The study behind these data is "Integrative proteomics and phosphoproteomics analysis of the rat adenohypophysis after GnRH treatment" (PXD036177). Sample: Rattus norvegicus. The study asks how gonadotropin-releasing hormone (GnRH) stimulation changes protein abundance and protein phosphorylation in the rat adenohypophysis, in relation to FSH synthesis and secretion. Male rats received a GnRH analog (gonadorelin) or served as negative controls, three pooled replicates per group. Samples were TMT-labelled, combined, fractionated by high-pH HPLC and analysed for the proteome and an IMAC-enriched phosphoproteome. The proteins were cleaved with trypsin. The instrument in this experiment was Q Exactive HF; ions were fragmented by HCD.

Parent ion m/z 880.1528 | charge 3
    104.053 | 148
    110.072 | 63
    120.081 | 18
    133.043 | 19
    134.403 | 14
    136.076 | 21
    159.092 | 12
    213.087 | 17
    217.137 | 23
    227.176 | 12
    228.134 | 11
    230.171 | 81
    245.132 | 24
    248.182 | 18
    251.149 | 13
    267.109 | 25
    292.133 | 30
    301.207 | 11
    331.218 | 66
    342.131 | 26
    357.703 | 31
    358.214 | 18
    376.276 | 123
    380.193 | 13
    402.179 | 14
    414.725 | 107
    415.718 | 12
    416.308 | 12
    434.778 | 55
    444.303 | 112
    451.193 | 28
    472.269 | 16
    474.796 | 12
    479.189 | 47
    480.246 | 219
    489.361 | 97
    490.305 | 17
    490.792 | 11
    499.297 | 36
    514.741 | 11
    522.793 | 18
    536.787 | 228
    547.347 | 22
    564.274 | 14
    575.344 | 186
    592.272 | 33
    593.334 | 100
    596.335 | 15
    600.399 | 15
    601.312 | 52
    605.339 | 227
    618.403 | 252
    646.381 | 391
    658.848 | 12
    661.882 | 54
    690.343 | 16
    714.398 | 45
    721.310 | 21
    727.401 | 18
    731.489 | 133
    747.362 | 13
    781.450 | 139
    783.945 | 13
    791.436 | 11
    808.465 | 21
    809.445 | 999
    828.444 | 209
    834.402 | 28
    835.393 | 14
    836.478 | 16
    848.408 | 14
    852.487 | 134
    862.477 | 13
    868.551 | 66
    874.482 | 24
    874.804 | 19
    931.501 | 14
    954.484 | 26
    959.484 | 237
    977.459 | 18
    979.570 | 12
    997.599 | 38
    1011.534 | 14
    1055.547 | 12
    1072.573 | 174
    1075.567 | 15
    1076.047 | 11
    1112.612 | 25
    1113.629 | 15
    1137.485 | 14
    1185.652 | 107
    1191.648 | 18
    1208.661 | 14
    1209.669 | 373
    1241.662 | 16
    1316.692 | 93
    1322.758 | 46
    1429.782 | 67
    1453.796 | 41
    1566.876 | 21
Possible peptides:
1) [+229.1629]-AGNELNMIIMLPDEHIELK[+229.1629]	near certain
Elemental formula: C111[13C]8H198N26[15N]2O34S2; Calculated mass: 2637.4276 Da; Precursor error: +3.4 ppm; Bonds covered: 17 of 18; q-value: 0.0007; Species: Rattus norvegicus; Measured neutral mass: 2637.437 Da; Termini: one end was not made by the enzyme
Peak annotations:
y1	376.276
y2	489.361
y3	618.403
y4	731.489
y5	868.551
y5^2	434.778
y6	997.599
y6^2	499.297
y7	1112.612
y8	1209.669
y8^2	605.339
y9	1322.758
y9^2	661.882
y10	1453.796
y10^2	727.401
y11	1566.876
y11^2	783.945
b1	301.207
b3	472.269
b4	601.312
b5	714.398
b6	828.444
b7	959.484
b8	1072.573
b9	1185.652
b10	1316.692
b11	1429.782
b15^2	954.484
y3-18	600.399
y6-18	979.570
y6-17^2	490.792
y8-18	1191.648
y8-18^2	596.335
y16-17^2	1075.567
b8-17	1055.547
p-17^3	874.482
PD internal	213.087
MI-28 internal	217.137
II internal	227.176
LN internal	228.134
MI internal	245.132
HI internal	251.149
EH internal	267.109
PDE internal	342.131
EHI internal	380.193
PDEH internal	479.189
PDEHI internal	592.272
M immonium	104.053
H immonium	110.072
whole tag	230.171